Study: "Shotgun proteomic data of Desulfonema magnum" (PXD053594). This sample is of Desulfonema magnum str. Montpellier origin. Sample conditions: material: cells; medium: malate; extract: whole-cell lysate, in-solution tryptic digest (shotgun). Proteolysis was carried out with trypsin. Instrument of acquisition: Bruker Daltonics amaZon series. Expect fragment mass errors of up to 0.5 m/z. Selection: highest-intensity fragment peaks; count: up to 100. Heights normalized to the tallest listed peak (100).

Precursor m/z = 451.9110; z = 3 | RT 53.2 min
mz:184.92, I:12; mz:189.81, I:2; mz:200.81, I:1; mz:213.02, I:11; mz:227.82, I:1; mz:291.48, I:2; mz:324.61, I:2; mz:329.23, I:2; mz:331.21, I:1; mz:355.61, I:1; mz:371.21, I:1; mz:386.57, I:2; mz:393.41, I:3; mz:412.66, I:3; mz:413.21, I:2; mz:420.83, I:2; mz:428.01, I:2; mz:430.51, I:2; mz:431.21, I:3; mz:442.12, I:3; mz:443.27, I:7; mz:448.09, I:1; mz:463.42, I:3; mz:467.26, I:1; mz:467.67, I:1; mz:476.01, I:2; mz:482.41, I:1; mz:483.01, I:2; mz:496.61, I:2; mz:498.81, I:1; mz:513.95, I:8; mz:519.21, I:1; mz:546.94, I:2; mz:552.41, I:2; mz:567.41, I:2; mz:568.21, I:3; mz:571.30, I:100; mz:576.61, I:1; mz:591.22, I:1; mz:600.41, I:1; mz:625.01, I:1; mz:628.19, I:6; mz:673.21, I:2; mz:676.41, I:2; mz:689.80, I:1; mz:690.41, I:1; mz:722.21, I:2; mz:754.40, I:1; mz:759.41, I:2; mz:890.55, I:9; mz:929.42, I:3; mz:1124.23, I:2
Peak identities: y6++ at 412.66 | y8++ +DS at 513.95 | y9++ +D at 571.30 | y10++ +I at 628.19 | b2 +VI at 213.02 | b4 +DD at 443.27 | b7++ +SNK at 386.57 | a2 at 184.92
Potential peptides:
#1 VIDDSNKPFYR	0.50
#2 VLDDSNKPFYR	0.50
The sequence fits with Ile and with Leu.